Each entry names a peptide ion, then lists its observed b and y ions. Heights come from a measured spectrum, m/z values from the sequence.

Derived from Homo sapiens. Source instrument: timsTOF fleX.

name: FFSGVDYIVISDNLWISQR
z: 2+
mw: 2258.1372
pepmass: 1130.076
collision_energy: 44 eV
mass_to_charge: [390.210,802.457,1231.643,1028.509,1141.593,1570.779,1031.527,303.178,503.294,1343.652,1118.559,929.440,689.373,653.293,1228.625,1443.795,816.356,1330.711,538.266]
rel_int: [999,588,488,466,450,433,400,377,377,339,328,311,305,283,278,244,211,211,78]
annotation: ["y3","y6","y10","b9","b10","b14","y8","y2","y4","b12","y9","b8","y5","b6","b11","y12","b7","y11","b5"]

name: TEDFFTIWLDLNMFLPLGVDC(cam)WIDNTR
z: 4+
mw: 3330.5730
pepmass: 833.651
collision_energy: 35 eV
mass_to_charge: [779.888,505.237,231.098,618.321,741.309,723.346,804.400,854.393,964.431,1040.472,918.942,1153.556,1445.684,1235.547,1079.458,1348.631,640.261]
rel_int: [999,848,839,792,716,698,565,556,547,509,434,377,358,349,283,264,104]
annotation: ["y13 2+","y4","b2","y5","b6","y12 2+","y6","b7","y7","b8","y15 2+","b9","y12","y10","y8","y11","b5"]

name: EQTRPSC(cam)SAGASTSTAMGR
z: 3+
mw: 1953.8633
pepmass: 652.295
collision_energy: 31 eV
mass_to_charge: [622.298,810.377,720.814,362.176,537.735,473.706,1017.442,938.436,616.770,434.218,363.181,573.254,405.692,667.294,258.108,946.405,1009.473,881.415,699.342,1096.505,859.373,1074.463,710.810,849.388,535.266,1145.500,723.345,430.190]
rel_int: [999,513,486,480,453,421,404,394,361,329,319,296,289,276,263,246,246,230,207,200,197,187,174,171,161,95,89,79]
annotation: ["y6","y8","y15 2+","y7 2+","b10 2+","b8 2+","b9","y10","b12 2+","y4","y3","b11 2+","y8 2+","b13 2+","b2","b8","y11","y9","b6","y12","b7","b10","b14 2+","y17 2+","y5","b11","y7","b7 2+"]

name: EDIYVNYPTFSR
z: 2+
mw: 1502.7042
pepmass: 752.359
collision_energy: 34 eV
mass_to_charge: [607.320,884.426,245.077,770.383,734.336,1146.558,358.161,620.293,983.495,521.224,994.452,1259.642,897.399]
rel_int: [999,802,288,288,282,267,252,252,232,177,177,172,151]
annotation: ["y5","y7","b2","y6","b6","y9","b3","b5","y8","b4","b8","y10","b7"]

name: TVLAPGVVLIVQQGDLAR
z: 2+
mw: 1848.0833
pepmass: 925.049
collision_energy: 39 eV
mass_to_charge: [638.387,1464.853,787.406,359.240,385.245,737.456,1211.711,999.558,963.624,659.347,850.540,474.267,886.474]
rel_int: [999,836,807,788,682,682,682,653,643,634,538,461,307]
annotation: ["b7","y14","y7","y3","b4","b8","y11","y9","b10","y6","b9","y4","y8"]

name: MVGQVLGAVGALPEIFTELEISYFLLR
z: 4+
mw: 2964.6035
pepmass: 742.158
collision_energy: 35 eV
mass_to_charge: [911.535,798.451,983.534,628.349,1096.618,855.476,992.046,711.419,935.503,1040.578,912.497,756.407,685.370,548.355,1530.820,401.287,577.334,1153.662,515.265,1193.671]
rel_int: [999,482,400,383,315,304,277,274,260,250,243,229,226,215,215,205,185,127,110,92]
annotation: ["y7","y6","b11","b6","b12","b9","y16 2+","y5","y15 2+","y8","b10","b8","b7","y4","y12","y3","y9 2+","y9","b5","b13"]